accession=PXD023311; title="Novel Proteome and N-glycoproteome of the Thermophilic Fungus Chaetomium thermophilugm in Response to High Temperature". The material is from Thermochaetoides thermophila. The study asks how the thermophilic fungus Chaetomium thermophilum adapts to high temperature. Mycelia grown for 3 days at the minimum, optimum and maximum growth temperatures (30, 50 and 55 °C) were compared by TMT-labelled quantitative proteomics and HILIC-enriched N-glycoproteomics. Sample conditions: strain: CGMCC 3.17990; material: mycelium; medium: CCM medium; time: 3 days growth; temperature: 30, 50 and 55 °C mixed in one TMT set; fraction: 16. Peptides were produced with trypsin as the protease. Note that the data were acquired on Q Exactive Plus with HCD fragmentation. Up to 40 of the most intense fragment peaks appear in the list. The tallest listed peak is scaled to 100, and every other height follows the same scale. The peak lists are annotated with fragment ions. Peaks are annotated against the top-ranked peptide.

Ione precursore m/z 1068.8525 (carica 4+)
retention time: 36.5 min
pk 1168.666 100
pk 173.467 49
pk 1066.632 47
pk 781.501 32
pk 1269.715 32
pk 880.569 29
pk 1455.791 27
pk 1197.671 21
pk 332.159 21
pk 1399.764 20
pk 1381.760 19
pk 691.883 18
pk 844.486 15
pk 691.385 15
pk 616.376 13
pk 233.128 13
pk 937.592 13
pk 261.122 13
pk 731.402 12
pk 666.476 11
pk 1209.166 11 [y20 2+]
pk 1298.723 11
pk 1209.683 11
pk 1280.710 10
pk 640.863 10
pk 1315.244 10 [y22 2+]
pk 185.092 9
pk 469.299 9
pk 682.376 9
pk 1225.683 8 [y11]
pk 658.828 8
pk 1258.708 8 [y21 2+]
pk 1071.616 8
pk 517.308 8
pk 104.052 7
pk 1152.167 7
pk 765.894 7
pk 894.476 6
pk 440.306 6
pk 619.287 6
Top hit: (+229.16)-QELEQATSEAITLLVDNAQHGLVK(+229.16)PDVVISQLQAR (low)